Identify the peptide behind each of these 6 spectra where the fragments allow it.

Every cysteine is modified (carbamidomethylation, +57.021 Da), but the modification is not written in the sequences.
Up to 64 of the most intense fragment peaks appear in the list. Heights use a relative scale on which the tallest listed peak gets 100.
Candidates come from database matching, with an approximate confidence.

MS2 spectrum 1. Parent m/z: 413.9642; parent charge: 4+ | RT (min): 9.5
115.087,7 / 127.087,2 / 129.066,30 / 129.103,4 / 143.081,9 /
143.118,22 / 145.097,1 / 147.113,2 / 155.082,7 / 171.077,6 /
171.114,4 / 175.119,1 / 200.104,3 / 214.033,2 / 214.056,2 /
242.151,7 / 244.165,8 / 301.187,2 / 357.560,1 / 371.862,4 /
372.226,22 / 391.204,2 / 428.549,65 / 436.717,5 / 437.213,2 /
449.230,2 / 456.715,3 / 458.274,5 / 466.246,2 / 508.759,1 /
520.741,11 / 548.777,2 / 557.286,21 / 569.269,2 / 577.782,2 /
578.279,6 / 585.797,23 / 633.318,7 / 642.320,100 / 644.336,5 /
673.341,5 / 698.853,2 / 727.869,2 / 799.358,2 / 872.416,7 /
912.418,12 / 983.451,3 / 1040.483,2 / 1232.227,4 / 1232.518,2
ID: QQLQMEVKM[Oxidation]LSSSK
Confidence in the match: 30%
Could also be: QQLQM[Oxidation]EVKMLSSSK (confidence 25%)
Peak labels (first sequence):
642.320: y11++
428.549: y11+++
633.318: y11-H2O++
242.151: internal QL
578.279: y10++
129.103: y1-H2O+
466.246: y12+++
147.113: y1+
698.853: y12++

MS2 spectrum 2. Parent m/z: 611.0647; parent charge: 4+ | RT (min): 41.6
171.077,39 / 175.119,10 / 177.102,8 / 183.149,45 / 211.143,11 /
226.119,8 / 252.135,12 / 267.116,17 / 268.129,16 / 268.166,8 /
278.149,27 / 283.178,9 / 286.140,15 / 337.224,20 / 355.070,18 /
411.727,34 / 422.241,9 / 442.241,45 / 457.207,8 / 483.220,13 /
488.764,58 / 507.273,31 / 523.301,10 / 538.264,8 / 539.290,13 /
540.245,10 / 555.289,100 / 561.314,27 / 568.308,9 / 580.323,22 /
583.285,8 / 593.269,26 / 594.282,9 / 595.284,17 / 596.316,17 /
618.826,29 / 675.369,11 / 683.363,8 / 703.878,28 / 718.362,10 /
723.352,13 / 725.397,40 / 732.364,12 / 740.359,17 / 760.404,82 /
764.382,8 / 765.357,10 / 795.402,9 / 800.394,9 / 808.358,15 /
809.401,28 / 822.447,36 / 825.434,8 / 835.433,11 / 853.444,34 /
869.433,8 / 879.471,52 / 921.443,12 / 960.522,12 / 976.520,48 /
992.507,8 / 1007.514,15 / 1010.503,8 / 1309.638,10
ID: GARGPTGKPGPKGTSGGDGPPGPPGER
Confidence in the match: 90%
Could also be: -
PTMs: none | Elemental formula: C102H165N35O35 | Intensity explained: 40% | Species: Homo sapiens | Stretches of unproven order: A2-K8, K12-S15, G17-G22, P24-E26
Peak labels:
555.289: y5+
488.764: b11++
879.471: b10+
976.520: b11+
725.397: b8+
822.447: b9+
411.727: b9++
809.401: b19-H2O++
703.878: b16++
278.149: y5++
595.284: y6-NH3+
252.135: internal PGP
675.369: b15++
175.119: y1+
795.402: y26+++
538.264: y5-NH3+
992.507: b23++

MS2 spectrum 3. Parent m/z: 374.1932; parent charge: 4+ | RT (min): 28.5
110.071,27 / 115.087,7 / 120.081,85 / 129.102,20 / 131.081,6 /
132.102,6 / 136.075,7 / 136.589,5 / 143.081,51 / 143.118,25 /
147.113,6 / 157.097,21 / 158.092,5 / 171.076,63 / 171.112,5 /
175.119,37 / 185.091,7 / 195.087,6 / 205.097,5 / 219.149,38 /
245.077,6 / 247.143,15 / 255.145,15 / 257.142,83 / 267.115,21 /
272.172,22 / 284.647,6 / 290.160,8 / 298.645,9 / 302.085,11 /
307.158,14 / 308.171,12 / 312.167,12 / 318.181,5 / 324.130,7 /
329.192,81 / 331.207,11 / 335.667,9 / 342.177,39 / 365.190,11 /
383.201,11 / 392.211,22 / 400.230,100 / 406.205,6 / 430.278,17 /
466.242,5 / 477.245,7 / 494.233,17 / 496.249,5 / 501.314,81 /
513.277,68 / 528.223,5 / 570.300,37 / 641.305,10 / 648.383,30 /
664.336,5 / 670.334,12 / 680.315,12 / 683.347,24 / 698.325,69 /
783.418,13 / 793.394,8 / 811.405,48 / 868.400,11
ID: QGGPLMVIVEYCK
Confidence in the match: 80%
Could also be: -
Peak labels:
698.325: y5+
811.405: y6+
342.177: y12++++
683.347: b7+
129.102: y1-H2O+
680.315: y5-H2O+
793.394: y6-H2O+
136.075: immonium Y
406.205: y6++
147.113: y1+
158.092: a2+
Looks chimeric with: VFAVGVR [z=2] - y1+ 175.119, b2+ 247.143, b3+ 318.181, y3+ 331.207, y4+ 430.278, y5+ 501.314, y6+ 648.383

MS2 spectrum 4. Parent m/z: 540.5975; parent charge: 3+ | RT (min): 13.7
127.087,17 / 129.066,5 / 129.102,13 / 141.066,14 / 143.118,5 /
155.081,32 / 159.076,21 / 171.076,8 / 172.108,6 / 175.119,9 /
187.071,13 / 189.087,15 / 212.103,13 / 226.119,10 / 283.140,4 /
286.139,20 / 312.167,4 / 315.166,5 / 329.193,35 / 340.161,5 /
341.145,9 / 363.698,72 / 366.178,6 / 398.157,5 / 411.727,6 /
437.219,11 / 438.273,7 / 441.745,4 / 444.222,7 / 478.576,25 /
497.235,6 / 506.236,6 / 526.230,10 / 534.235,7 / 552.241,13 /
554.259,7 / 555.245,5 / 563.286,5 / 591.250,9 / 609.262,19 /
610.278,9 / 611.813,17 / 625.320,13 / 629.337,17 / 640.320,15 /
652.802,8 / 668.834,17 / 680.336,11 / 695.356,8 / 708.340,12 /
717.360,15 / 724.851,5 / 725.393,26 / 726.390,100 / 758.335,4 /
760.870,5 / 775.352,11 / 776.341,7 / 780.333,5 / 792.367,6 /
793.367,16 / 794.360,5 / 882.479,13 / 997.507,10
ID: GEPGGPGADGVPGKDGPR
Confidence in the match: 99%
Could also be: -
PTMs: none | Elemental formula: C67H106N22O25 | Intensity explained: 62% | Species: Homo sapiens | Stretches of unproven order: G1-E2, G10-V11, G13-K14, G16-P17
Peak labels:
726.390: y7+
363.698: y7++
329.193: y3+
155.081: internal PG
478.576: y16+++
159.076: a2+
668.834: y15++
127.087: internal PG-CO
611.813: y13++
629.337: y6+
640.320: y14++
717.360: y16++
212.103: internal PGG
552.241: b7+
882.479: y9+
187.071: b2+
226.119: internal PGA
997.507: y10+
175.119: y1+
341.145: b4+
444.222: y4+
534.235: b7-H2O+
366.178: internal PGGPG
497.235: internal PGADGV
563.286: y12++
129.066: internal GA
441.745: y9++
312.167: y3-NH3+
283.140: internal GPGA

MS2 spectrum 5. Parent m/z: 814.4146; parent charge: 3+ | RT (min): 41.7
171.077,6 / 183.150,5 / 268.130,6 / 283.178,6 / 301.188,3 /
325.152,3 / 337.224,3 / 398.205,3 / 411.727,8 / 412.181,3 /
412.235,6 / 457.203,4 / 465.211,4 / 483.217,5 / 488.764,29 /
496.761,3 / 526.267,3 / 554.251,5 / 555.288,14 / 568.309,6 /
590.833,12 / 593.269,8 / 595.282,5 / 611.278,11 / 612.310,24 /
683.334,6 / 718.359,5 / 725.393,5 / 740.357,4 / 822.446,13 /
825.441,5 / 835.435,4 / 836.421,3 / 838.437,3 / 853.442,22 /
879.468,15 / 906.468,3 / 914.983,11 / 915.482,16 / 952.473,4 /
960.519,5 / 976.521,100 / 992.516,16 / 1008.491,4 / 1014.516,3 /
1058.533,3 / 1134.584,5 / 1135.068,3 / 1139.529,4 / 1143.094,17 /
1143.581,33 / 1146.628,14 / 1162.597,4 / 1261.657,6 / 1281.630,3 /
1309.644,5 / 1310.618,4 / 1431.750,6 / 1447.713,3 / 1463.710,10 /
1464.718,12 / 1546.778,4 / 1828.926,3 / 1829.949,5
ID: GARGPTGKPGPKGTSGGDGPPGPPGER
Confidence in the match: 90%
Could also be: -
PTMs: none | Elemental formula: C102H165N35O35 | Intensity explained: 45% | Species: Homo sapiens | Stretches of unproven order: G1-K8, K12-P21, P24-R27
Peak labels:
976.521: b11+
488.764: b11++
612.310: y6+
992.516: b23++
915.482: b21++
879.468: b10+
555.288: y5+
822.446: b9+
411.727: b9++
595.282: y6-NH3+
1829.949: b21+
725.393: b8+
1447.713: y16-H2O+
325.152: b4-NH3+
906.468: b21-H2O++

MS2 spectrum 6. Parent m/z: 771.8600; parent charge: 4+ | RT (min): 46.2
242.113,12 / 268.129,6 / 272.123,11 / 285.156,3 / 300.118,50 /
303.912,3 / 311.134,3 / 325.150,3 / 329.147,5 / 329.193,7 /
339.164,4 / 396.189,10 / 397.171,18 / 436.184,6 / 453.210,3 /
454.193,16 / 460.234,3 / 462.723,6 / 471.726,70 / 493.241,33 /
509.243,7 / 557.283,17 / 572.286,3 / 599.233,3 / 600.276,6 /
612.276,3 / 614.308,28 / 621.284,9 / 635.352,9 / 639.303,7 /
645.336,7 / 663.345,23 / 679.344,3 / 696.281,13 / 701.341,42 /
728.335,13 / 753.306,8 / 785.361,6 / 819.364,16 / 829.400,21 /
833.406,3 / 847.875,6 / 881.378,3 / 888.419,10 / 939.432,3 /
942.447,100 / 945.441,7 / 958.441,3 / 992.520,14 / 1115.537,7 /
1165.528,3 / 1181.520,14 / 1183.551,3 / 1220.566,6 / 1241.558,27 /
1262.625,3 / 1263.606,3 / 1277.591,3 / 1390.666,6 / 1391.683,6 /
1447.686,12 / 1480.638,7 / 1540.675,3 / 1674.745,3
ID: unassigned

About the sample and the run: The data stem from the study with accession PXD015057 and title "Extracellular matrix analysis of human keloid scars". The biological material was derived from Homo sapiens. Proteins were proteolysed with trypsin. Measured on Q Exactive.